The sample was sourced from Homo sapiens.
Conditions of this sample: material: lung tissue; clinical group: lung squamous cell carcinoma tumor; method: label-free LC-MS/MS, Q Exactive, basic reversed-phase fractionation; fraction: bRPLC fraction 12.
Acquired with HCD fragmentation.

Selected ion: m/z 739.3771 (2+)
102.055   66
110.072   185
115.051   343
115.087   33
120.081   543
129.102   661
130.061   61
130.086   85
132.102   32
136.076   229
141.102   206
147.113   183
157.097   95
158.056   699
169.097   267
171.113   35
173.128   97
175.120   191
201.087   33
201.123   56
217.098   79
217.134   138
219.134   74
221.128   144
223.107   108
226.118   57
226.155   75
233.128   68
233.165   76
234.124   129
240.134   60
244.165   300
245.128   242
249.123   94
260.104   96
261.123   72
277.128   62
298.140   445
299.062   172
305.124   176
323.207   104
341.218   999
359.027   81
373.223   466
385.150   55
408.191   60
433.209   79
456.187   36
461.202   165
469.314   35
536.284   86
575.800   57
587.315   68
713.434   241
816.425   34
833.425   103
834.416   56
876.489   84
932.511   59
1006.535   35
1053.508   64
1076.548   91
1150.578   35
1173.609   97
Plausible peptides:
* (+43.01)-NFPAEYPFKPPK (prob. 0.99)
Protein match: Ubiquitin-conjugating enzyme E2 L3 (UBE2L3, P68036) | Order not shown by the fragments: P3-E5, P7-F8
Peak identities: 341.218 (y3) | 158.056 (b1) | 129.102 (y1-H2O) | 120.081 (immonium F) | 373.223 (int. PFK) | 298.140 (int. PAE) | 244.165 (y2) | 713.434 (y6) | 136.076 (immonium Y) | 147.113 (y1) | 305.124 (b2) | 461.202 (int. PAEY) | 323.207 (y3-H2O) | 536.284 (int. YPFK) | 130.086 (y1-NH3) | 876.489 (y7) | 226.155 (y2-H2O) | 587.315 (y10^2) | 102.055 (immonium E) | 277.128 (a2) | 130.061 (a1) | 408.191 (int. YPF) | 385.150 (b3-NH3) | 456.187 (b4-NH3) | 469.314 (y4)